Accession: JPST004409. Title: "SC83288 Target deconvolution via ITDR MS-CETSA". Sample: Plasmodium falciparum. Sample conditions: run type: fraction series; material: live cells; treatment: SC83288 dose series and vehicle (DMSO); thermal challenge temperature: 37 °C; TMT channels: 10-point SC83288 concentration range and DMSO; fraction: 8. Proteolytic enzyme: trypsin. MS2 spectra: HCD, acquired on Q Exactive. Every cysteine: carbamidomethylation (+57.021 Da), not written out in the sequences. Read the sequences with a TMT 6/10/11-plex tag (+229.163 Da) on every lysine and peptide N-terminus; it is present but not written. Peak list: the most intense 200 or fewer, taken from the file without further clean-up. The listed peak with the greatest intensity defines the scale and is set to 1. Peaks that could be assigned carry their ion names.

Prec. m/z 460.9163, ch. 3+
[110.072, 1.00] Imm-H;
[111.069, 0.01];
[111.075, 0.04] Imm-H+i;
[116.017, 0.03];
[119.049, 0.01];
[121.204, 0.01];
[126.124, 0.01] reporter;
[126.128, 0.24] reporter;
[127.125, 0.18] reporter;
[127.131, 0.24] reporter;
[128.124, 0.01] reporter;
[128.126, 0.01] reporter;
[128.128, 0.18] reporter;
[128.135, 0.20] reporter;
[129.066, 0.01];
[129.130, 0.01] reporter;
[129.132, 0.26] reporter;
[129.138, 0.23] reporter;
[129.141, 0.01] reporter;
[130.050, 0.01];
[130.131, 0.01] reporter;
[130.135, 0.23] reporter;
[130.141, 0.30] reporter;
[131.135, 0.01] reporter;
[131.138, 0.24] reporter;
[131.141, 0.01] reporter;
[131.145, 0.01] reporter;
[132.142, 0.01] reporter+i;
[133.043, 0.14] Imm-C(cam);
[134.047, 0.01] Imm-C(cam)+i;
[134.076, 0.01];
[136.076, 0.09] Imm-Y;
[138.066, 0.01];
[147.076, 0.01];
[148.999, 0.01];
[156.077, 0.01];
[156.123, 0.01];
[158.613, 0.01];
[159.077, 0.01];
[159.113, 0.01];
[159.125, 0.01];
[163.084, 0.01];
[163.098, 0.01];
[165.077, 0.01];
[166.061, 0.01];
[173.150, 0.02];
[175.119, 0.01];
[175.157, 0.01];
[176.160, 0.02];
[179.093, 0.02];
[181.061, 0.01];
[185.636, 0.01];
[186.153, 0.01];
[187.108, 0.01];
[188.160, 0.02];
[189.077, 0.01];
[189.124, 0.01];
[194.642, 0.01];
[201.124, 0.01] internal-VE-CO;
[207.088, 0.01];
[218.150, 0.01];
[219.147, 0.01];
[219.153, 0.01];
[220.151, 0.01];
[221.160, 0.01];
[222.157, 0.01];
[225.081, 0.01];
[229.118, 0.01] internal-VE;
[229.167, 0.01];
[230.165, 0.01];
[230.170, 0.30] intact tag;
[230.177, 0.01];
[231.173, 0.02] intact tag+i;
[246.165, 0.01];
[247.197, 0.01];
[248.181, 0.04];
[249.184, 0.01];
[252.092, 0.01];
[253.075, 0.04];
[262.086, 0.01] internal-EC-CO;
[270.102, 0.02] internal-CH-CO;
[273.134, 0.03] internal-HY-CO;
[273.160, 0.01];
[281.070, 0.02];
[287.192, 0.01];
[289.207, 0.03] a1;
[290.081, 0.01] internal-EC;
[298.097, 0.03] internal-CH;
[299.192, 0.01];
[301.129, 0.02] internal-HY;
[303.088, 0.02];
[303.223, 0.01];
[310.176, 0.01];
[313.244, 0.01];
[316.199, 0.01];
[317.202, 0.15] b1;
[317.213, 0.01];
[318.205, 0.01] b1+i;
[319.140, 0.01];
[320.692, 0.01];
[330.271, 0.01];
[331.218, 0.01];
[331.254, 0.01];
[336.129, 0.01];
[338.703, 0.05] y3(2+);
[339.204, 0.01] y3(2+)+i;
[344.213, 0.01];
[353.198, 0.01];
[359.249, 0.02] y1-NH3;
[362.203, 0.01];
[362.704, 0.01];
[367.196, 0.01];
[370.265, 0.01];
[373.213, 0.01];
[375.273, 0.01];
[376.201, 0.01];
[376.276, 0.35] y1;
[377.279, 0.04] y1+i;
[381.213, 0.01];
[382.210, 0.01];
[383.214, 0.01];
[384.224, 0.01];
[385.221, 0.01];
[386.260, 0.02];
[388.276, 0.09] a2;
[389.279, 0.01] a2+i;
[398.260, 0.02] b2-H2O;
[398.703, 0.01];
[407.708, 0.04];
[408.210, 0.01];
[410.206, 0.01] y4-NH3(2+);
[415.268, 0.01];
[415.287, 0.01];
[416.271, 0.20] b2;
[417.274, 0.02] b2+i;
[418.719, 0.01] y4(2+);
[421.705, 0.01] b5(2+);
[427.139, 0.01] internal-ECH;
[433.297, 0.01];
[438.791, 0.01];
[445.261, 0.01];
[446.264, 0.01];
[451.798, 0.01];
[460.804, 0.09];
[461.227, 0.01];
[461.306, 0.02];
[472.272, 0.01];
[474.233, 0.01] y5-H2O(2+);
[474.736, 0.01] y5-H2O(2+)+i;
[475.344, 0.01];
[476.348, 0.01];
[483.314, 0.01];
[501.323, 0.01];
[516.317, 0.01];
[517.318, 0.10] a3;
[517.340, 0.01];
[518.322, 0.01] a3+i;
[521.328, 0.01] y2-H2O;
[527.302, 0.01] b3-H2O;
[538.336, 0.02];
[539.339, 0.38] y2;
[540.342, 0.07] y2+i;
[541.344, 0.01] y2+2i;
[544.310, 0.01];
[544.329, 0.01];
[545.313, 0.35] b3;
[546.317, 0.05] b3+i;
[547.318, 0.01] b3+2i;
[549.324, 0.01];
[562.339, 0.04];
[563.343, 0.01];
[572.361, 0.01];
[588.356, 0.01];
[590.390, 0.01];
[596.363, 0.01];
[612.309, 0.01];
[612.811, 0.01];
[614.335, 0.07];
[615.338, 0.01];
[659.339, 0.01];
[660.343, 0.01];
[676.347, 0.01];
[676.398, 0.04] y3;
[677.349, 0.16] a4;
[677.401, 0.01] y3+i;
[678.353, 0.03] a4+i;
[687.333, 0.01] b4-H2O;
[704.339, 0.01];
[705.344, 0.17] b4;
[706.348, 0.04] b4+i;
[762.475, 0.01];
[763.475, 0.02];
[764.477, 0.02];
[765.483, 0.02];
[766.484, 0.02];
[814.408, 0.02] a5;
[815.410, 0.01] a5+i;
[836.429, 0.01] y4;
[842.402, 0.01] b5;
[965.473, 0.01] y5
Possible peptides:
  SVECHYK 99%
Elemental formula: C55[13C]8H99N13[15N]2O17S | Theoretical neutral mass: 1379.7273 Da | Error: -0.2 ppm | Cleavages seen: 6 of 6 | Protein's organism: Plasmodium falciparum | Measured neutral mass: 1379.727 Da